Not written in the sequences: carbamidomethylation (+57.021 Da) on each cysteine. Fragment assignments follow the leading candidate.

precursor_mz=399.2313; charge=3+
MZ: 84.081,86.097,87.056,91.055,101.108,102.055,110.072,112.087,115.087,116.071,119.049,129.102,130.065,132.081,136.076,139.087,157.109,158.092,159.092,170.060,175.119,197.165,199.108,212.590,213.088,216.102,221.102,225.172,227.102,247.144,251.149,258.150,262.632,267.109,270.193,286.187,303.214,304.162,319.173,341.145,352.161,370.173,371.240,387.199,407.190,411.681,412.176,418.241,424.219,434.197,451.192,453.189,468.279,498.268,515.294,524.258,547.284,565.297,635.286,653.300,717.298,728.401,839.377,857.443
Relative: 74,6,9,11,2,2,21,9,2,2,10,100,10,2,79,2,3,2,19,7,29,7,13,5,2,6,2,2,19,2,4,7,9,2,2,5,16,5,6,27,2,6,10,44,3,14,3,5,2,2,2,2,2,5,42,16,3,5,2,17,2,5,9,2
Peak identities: [(129.102, "y1-H2O"), (84.081, "immonium K-NH3"), (515.294, "y4"), (303.214, "y2"), (112.087, "immonium R-NH3"), (87.056, "immonium N"), (258.150, "y4 2+"), (86.097, "immonium L/I"), (728.401, "y6"), (286.187, "y2-NH3"), (565.297, "b5-NH3"), (498.268, "y4-NH3"), (418.241, "y3"), (102.055, "immonium E"), (101.108, "a1"), (857.443, "y7"), (468.279, "b4")]
Interpretation: KIPENVPDRK
Confidence: 0.90
Also possible: none in contention
Modifications: none; Formula: C52H90N16O16; Share of listed intensity explained: 39%; Bond coverage: 5 of 9; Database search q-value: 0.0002; Protein: Lysine--tRNA ligase (lysS, A0A1I7MXR0); Observed mass: 1194.672 Da

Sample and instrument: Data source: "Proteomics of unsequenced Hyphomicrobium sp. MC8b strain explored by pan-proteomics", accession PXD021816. organism=Hyphomicrobium sp. MC8b. Experimental condition: strain: MC8b; material: cells; medium: mineral minimal medium; time: exponential phase; genome: PRJEB40967. Protease used: trypsin. Acquired on Q Exactive HF.